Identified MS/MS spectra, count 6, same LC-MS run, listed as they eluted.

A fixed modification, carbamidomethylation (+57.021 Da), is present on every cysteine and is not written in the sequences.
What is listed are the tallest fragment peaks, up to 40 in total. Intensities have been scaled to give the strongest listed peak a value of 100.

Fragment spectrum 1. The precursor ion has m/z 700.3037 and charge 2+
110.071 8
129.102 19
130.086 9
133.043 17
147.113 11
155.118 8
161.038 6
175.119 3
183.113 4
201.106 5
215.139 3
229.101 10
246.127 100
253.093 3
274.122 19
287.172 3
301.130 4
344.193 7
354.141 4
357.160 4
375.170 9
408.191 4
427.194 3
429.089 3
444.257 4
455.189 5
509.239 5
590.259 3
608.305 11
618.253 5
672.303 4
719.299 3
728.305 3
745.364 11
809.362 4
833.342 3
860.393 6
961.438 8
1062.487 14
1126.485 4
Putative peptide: CLTTDHYTGGM[Oxidation]K (confident)
Monoisotopic mass: 1398.5908 Da | Species: Homo sapiens
Identified fragments: y1 = 147.113; y4 = 408.191; y5 = 509.239; y6 = 672.303; y7 = 809.362; y10 = 1126.485; b2 = 274.122; b3 = 375.170; b6 = 728.305; y1-H2O = 129.102; y1-NH3 = 130.086; y3-CH4SO = 287.172; y4-CH4SO = 344.193; y6-CH4SO = 608.305; y7-CH4SO = 745.364; y8-CH4SO = 860.393; y9-CH4SO = 961.438; y10-CH4SO = 1062.487; b3-H2O = 357.160; a1 = 133.043; a2 = 246.127; int(LT) = 215.139; int(DH) = 253.093; int(HY) = 301.130; int(TDH) = 354.141; int(TTDH) = 455.189; immonium H = 110.071

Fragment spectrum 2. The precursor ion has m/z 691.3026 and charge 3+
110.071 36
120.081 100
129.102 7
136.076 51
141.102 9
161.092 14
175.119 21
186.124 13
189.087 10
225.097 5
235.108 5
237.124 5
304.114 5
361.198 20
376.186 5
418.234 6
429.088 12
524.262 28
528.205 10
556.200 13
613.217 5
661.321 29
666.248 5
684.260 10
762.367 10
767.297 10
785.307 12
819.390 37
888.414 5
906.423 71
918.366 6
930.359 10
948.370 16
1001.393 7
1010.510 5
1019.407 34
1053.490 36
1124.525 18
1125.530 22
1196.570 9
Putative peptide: TSDN[Deamidated]HGATYAFSGTHYWR (confident)
Monoisotopic mass: 2070.8820 Da | Species: Homo sapiens
Identified fragments: y1 = 175.119; y2 = 361.198; y3 = 524.262; y4 = 661.321; y5 = 762.367; y6 = 819.390; y7 = 906.423; y8 = 1053.490; y9 = 1124.525; b2 = 189.087; b3 = 304.114; b5 = 556.200; b6 = 613.217; b7 = 684.260; b8 = 785.307; b9 = 948.370; b10 = 1019.407; y7-H2O = 888.414; b7-H2O = 666.248; b8-H2O = 767.297; b9-H2O = 930.359; b10-H2O = 1001.393; a2 = 161.092; a5 = 528.205; int(YA) = 235.108; immonium H = 110.071; immonium F = 120.081; immonium Y = 136.076; y9 13C = 1125.530

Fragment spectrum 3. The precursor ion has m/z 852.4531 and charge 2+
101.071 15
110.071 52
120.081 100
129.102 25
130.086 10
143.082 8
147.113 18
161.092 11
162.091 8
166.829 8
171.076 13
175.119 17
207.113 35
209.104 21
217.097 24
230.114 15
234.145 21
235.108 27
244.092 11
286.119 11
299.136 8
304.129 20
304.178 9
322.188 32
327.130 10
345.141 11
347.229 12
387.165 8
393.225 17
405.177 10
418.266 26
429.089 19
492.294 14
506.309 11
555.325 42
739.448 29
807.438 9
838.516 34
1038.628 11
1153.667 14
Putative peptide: FSSTQDTVVALHALSK (confident)
Monoisotopic mass: 1702.8890 Da | Species: Homo sapiens
Identified fragments: y1 = 147.113; y2 = 234.145; y3 = 347.229; y4 = 418.266; y5 = 555.325; y7 = 739.448; y8 = 838.516; y10 = 1038.628; y11 = 1153.667; b2 = 235.108; y1-H2O = 129.102; y1-NH3 = 130.086; b2-H2O = 217.097; b3-H2O = 304.129; b4-H2O = 405.177; a2 = 207.113; int(HA) = 209.104; int(TQ) = 230.114; int(QD) = 244.092; int(ALH) = 322.188; int(TQD-H2O) = 327.130; int(TQD) = 345.141; int(ALHA) = 393.225; immonium Q = 101.071; immonium H = 110.071; immonium F = 120.081

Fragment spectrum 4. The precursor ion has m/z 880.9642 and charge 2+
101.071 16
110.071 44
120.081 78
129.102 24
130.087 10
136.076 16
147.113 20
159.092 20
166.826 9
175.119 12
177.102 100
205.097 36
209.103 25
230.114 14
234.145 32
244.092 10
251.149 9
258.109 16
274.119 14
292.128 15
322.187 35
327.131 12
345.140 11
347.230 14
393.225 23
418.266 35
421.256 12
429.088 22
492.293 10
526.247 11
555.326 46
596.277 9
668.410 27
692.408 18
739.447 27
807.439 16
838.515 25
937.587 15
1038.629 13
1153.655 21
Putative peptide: GFSSTQDTVVALHALSK (confident)
Monoisotopic mass: 1759.9105 Da | Species: Homo sapiens
Identified fragments: y1 = 147.113; y2 = 234.145; y3 = 347.230; y4 = 418.266; y5 = 555.326; y6 = 668.410; y7 = 739.447; y8 = 838.515; y9 = 937.587; y10 = 1038.629; y11 = 1153.655; b2 = 205.097; b3 = 292.128; y1-H2O = 129.102; y1-NH3 = 130.087; b3-H2O = 274.119; a2 = 177.102; int(HA) = 209.103; int(TQ) = 230.114; int(QD) = 244.092; int(LH) = 251.149; int(ALH) = 322.187; int(TQD-H2O) = 327.131; int(TQD) = 345.140; int(ALHA) = 393.225; int(VALH) = 421.256; immonium Q = 101.071; immonium H = 110.071; immonium F = 120.081

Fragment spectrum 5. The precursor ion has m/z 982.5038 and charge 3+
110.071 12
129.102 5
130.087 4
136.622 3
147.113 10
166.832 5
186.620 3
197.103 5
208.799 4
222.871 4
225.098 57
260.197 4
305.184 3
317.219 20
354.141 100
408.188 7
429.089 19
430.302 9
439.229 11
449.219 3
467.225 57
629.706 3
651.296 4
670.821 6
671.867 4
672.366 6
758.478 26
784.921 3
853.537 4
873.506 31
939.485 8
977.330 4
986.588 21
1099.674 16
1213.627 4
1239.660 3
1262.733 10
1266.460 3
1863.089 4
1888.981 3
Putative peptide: SHELPCGHTQTVQAHYILN[Deamidated]GGTLLGLK (fairly confident)
Monoisotopic mass: 2944.4865 Da | Species: Homo sapiens
Identified fragments: y1 = 147.113; y2 = 260.197; y3 = 317.219; y4 = 430.302; y8 = 758.478; y9 = 873.506; y10 = 986.588; y11 = 1099.674; y12 = 1262.733; b2 = 225.098; b3 = 354.141; b4 = 467.225; y1-H2O = 129.102; y1-NH3 = 130.087; b4-H2O = 449.219; a2 = 197.103; a4 = 439.229; immonium H = 110.071

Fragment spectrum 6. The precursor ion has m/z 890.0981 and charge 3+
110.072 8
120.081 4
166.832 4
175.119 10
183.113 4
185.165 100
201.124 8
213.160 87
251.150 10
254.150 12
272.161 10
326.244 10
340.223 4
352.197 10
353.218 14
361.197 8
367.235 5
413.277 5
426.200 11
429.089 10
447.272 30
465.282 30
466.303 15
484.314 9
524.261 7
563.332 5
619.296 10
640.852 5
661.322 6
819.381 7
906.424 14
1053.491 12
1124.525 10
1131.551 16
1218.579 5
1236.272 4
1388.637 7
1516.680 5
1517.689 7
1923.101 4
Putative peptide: LVLSALTSDN[Deamidated]HGATYAFSGTHYWR (fairly confident)
Monoisotopic mass: 2667.2718 Da | Species: Homo sapiens
Identified fragments: y1 = 175.119; y2 = 361.197; y3 = 524.261; y4 = 661.322; y6 = 819.381; y7 = 906.424; y8 = 1053.491; y9 = 1124.525; y11 = 1388.637; y13 = 1516.680; b2 = 213.160; b3 = 326.244; b4 = 413.277; b5 = 484.314; b5-H2O = 466.303; a2 = 185.165; int(LS-H2O) = 183.113; int(LS) = 201.124; int(LSA-H2O) = 254.150; int(LSA) = 272.161; immonium H = 110.072; immonium F = 120.081; y13 13C = 1517.689

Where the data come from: The analysed material came from Homo sapiens. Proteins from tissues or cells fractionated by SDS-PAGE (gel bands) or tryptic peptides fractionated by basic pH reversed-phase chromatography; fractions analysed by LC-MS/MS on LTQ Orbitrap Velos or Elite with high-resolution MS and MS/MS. Sample conditions: clinical group: histologically normal; time: adult; material: monocytes; extract: SDS-PAGE gel protein fractionation; method: gel fractionation, LTQ Orbitrap Velos; fraction: 23. Which fragmentation method? HCD.